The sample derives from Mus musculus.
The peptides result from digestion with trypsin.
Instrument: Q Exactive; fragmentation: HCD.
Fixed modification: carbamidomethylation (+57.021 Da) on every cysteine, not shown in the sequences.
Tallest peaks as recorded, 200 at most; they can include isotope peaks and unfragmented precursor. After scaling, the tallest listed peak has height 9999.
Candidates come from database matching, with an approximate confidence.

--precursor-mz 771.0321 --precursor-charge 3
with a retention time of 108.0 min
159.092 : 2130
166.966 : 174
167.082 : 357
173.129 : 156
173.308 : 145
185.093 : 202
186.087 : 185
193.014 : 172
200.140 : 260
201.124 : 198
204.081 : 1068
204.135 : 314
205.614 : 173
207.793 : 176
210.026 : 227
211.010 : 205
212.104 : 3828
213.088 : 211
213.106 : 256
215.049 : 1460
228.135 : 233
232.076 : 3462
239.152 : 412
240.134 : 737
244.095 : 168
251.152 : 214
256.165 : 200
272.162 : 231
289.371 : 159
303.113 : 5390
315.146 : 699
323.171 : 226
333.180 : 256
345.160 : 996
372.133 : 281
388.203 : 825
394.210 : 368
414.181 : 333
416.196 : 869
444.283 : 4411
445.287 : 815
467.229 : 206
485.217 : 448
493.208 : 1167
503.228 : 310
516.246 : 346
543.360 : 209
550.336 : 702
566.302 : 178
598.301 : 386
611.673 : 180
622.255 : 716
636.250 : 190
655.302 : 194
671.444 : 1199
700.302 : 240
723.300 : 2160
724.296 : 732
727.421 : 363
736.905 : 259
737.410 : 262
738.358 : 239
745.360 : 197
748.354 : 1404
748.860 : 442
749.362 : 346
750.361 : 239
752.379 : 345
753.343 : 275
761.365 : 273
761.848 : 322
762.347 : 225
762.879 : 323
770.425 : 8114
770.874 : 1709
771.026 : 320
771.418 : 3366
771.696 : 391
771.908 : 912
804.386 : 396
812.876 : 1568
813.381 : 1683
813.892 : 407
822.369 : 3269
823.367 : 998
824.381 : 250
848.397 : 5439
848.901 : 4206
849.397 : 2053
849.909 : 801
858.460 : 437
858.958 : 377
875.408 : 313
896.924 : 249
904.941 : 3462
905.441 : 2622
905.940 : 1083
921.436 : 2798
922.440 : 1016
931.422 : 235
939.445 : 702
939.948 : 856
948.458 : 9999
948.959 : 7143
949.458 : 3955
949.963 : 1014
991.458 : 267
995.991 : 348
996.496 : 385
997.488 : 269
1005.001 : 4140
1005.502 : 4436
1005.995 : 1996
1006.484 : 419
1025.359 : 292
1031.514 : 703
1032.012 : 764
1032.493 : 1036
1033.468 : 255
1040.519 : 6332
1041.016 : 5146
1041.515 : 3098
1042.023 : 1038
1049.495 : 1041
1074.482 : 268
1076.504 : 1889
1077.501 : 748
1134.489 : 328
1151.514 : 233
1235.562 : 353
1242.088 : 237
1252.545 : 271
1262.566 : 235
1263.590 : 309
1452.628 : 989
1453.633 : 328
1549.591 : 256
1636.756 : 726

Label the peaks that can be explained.
159.09 Imm-W, 173.13 internal-VT-CO, 185.09 internal-PD-CO, 186.09 internal-GQ, 200.14 internal-QV-CO, 201.12 internal-VT, 204.14 y2, 213.09 internal-PD, 228.14 internal-QV, 239.15 b2-H2O, 240.13 b2-NH3, 303.11 y5-NH3 2+, 315.15 internal-QW, 333.18 y3, 493.21 y4, 516.25 y9-H2O 2+, 598.30 b5-H2O, 622.26 y5, 723.30 y6, 745.36 b13 2+, 771.03 precursor 3+, 804.39 b7, 822.37 y7, 823.37 y7 iso1, 848.40 y15 2+, 848.90 y15 2+ iso1, 849.40 y15 2+ iso2, 921.44 y8, 922.44 y8 iso1, 931.42 b9-NH3, 1049.50 y9, 1074.48 b19-NH3 2+, 1076.50 b10, 1077.50 b10 iso1, 1235.56 y10

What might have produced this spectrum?
KQPDFSTSGQWQVVTECEGK
Certainty: probable

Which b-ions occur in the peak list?
b7, b10 and b13.

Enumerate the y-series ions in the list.
y2, y3, y4, y5, y6, y7, y8, y9, y10 and y15.